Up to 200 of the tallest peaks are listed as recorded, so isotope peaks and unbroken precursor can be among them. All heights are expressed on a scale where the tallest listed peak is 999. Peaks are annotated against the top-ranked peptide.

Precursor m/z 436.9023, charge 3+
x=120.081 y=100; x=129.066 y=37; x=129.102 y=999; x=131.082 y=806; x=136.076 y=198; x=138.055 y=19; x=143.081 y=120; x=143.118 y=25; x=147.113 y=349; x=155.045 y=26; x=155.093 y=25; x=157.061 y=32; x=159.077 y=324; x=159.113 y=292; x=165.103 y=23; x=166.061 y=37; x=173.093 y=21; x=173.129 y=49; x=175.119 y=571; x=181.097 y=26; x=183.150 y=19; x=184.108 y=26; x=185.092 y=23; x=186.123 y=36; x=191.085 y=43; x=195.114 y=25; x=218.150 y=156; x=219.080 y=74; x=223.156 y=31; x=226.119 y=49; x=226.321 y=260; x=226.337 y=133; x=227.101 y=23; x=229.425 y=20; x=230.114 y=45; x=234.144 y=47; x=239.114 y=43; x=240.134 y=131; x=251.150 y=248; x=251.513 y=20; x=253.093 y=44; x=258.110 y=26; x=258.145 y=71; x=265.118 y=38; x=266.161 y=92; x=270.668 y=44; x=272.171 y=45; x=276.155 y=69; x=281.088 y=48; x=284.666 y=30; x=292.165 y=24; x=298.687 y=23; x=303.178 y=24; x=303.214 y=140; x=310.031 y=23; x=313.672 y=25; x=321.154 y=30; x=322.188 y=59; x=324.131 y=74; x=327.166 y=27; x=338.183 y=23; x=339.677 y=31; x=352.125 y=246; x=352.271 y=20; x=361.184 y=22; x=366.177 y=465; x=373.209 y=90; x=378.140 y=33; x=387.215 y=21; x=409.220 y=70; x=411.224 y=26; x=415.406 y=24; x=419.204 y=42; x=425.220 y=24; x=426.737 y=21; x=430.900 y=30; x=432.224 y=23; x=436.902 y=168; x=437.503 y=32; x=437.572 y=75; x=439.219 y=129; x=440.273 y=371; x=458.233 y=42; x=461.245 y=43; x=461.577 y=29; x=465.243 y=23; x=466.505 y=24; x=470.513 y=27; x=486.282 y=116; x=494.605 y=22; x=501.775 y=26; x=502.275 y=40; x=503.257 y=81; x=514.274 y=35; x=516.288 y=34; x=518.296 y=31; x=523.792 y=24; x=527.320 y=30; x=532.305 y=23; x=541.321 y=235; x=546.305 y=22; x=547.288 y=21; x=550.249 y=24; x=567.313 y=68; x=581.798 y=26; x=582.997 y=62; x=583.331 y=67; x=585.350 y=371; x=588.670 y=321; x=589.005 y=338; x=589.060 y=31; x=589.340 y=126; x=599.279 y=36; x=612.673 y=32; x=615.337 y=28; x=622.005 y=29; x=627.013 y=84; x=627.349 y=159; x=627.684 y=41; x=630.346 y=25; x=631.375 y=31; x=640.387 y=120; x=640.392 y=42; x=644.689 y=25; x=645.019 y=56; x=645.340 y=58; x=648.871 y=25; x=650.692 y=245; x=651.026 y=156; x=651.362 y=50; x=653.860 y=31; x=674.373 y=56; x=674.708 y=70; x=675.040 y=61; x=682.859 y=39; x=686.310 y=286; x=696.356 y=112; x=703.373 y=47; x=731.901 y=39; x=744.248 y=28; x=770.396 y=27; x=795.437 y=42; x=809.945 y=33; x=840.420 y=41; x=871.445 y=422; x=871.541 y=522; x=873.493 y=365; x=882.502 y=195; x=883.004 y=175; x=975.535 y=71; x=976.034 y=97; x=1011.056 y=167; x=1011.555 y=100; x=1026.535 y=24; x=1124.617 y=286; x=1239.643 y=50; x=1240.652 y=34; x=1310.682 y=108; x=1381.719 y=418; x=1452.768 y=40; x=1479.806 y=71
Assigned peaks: 147.113 -> y1 | 276.155 -> y2 | 439.219 -> y3 | 567.313 -> y4 | 696.356 -> y5 | 266.161 -> b2 | 184.108 -> b3++ | 514.274 -> b4 | 581.798 -> b9++ | 129.102 -> y1-H2O | 258.145 -> y2-H2O | 339.677 -> y5-H2O++ | 426.737 -> b7-H2O++ | 486.282 -> a4 | 430.900 -> prec-H2O+++ | 436.902 -> prec+++ | 120.081 -> imm F | 136.076 -> imm Y
First choice: HKTFVEKYEK (high)
Modifications: none
Formula: C61H93N15O17
Intensity explained: 16%
Bond coverage: 8 of 9
Species: Rattus norvegicus
Order taken from the database: H1-K2

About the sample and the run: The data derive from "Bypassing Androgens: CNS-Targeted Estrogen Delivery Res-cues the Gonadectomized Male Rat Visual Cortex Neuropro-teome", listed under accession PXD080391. Sample species: Rattus norvegicus. The sample: strain: Brown Norway; material: visual cortex; treatment: orchiectomy. The proteins had been digested by trypsin. Which instrument? Orbitrap Exploris 480.